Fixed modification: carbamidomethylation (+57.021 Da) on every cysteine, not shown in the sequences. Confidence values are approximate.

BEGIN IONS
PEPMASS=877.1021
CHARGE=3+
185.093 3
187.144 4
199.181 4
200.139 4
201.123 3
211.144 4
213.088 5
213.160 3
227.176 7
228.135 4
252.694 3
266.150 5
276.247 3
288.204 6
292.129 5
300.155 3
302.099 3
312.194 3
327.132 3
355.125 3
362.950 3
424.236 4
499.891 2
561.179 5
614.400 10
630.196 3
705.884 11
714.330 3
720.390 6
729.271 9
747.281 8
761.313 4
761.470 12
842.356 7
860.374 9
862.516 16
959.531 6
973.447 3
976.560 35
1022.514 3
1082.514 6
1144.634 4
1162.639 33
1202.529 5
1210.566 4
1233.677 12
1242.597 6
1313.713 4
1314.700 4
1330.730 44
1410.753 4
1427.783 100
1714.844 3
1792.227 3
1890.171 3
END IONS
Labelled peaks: y12 = 1427.783, y11 = 1330.730, y8 = 976.560, y9 = 1162.639, y7 = 862.516, y6 = 761.470, y10 = 1233.677, y12-NH3++ = 705.884, y5 = 614.400, b8-H2O = 729.271, b8 = 747.281, b9-H2O = 842.356, int. LI = 227.176, y2 = 288.204, y8-NH3 = 959.531, int. PPA = 266.150, b12 = 1202.529, b6 = 561.179, int. DP = 213.088, int. IN = 228.135, int. LI-CO = 199.181, y9-H2O = 1144.634, int. IN-CO = 200.139, y11-NH3 = 1313.713, y12-NH3 = 1410.753, b10 = 973.447, b7-H2O = 630.196, int. NDP = 327.132, int. VL = 213.160, b3 = 302.099, int. DP-CO = 185.093
Top candidate: ADDSGDSVLINDPPAWNTFNLVLR
Chance of being right: 99%
Error: +0.9 ppm | Matched intensity: 80% | Protein: Prolyl 3,4-dihydroxylase TPA1 (TPA1, P40032) | Position in protein: 581-604 | Protein's organism: Saccharomyces cerevisiae

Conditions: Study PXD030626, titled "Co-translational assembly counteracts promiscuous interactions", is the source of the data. Organism of origin: Saccharomyces cerevisiae. Sample conditions: material: affinity pull-down eluate. The sample was digested using trypsin. MS/MS acquired on Orbitrap Fusion Lumos. Fragment m/z values are singly charged equivalents where a charge could be assigned, and as recorded otherwise.